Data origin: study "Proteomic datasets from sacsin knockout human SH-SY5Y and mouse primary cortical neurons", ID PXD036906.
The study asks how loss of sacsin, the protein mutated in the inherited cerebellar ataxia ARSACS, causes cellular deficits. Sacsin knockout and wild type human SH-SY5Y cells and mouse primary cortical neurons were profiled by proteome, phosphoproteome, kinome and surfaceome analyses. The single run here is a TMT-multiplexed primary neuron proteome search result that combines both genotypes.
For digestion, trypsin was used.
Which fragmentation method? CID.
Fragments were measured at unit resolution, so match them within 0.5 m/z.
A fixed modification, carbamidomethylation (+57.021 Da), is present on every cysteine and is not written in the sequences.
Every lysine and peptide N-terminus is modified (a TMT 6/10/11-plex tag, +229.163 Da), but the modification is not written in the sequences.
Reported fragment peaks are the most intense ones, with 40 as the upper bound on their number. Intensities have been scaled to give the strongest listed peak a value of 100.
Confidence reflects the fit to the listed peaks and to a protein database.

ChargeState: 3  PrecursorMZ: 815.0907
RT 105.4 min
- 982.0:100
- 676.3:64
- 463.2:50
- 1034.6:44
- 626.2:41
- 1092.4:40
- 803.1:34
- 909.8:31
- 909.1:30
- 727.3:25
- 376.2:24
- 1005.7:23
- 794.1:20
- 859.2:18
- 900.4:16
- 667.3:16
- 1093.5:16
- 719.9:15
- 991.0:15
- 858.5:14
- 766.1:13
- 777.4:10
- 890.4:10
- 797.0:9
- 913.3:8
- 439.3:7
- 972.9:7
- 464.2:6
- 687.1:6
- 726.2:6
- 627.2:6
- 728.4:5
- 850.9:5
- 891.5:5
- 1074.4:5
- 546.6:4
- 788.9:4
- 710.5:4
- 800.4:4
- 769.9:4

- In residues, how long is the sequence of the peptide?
  16 residues.

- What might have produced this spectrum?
  LWFTLDSPPEDWTYSK
Conf.: 99%

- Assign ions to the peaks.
  376.2 y1; 463.2 y2; 464.2 y2 iso1; 626.2 y3; 627.2 y3 iso1; 667.3 y9-H2O²⁺; 676.3 b3 or y9²⁺; 719.9 y10²⁺; 727.3 y4; 728.4 y4 iso1; 766.1 b11²⁺; 777.4 b4 or y11²⁺; 859.2 b12²⁺; 890.4 b5; 891.5 b5 iso1; 900.4 b13-H2O²⁺; 909.8 b13²⁺; 913.3 y5; 982.0 b14-H2O²⁺; 991.0 b14²⁺; 1034.6 b15²⁺; 1074.4 b7-H2O; 1092.4 b7; 1093.5 b7 iso1